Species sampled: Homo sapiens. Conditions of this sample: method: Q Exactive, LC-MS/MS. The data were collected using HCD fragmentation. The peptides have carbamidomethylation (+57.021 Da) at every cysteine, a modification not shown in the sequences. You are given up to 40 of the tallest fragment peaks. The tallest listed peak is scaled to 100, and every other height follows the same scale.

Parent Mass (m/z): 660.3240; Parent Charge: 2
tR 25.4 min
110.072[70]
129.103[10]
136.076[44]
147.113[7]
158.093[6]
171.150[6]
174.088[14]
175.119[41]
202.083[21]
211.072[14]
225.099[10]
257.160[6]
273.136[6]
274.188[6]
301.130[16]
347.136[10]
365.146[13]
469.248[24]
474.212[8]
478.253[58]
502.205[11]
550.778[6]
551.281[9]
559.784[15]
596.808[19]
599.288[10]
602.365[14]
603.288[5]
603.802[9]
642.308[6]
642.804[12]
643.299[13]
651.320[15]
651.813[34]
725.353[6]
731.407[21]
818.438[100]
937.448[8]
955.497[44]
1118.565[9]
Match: NSYHSETNIVR
Reliability: very high, 99%
Runners-up: none
Modifications: none
Formula: C55H86N18O20
Monoisotopic mass: 1318.6266 Da
Source protein: Glycine dehydrogenase (decarboxylating), mitochondrial (GLDC, P23378)
Taxon: Homo sapiens
Peak identities:
  175.119 y1
  274.188 y2
  602.365 y5
  731.407 y6
  818.438 y7
  955.497 y8
  478.253 y8²⁺
  1118.565 y9
  559.784 y9²⁺
  202.083 b2
  365.146 b3
  502.205 b4
  158.093 y1-NH3
  257.160 y2-NH3
  469.248 y8-H2O²⁺
  550.778 y9-H2O²⁺
  347.136 b3-H2O
  174.088 a2
  474.212 a4
  651.320 prec-H2O²⁺
  651.813 prec-NH3²⁺
  225.099 internal HS
  273.136 internal YH-CO
  301.130 internal YH
  110.072 imm H
  136.076 imm Y